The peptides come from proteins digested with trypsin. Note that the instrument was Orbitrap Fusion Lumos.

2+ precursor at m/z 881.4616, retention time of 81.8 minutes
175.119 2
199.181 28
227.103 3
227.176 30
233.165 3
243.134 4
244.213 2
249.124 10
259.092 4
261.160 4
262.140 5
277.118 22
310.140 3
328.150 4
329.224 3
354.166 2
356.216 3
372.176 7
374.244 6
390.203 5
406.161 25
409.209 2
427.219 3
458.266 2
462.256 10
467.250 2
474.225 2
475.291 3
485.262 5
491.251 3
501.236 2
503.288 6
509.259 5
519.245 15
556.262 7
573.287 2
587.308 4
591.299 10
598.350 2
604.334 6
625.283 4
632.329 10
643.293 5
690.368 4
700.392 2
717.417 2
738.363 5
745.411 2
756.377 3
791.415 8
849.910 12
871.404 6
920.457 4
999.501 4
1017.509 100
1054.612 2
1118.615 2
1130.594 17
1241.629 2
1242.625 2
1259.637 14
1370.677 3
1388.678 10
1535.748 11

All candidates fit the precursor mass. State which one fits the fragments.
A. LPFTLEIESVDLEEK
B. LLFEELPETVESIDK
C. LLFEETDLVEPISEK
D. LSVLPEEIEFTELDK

B

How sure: very high
Annotated peaks: {"199.181": "a2", "227.103": "internal-PE", "227.176": "b2", "233.165": "internal-LF-CO", "243.134": "internal-EL", "249.124": "internal-FE-CO", "259.092": "internal-EE", "261.160": "internal-LF", "262.140": "y2", "277.118": "internal-FE", "310.140": "internal-PET-H2O", "328.150": "internal-PET", "354.166": "internal-EEL-H2O", "372.176": "internal-EEL", "374.244": "b3", "390.203": "internal-LFE", "406.161": "internal-FEE", "427.219": "internal-PETV", "462.256": "y4", "475.291": "a4", "503.288": "b4", "509.259": "y9++", "519.245": "internal-LFEE", "556.262": "internal-PETVE", "573.287": "y5-H2O", "591.299": "y5", "604.334": "a5", "632.329": "b5", "643.293": "internal-PETVES", "690.368": "y6", "717.417": "a6", "745.411": "b6", "791.415": "y7", "920.457": "y8", "999.501": "y9-H2O", "1017.509": "y9", "1130.594": "y10", "1241.629": "y11-H2O", "1242.625": "y11-H2O isotope", "1259.637": "y11", "1370.677": "y12-H2O", "1388.678": "y12", "1535.748": "y13"}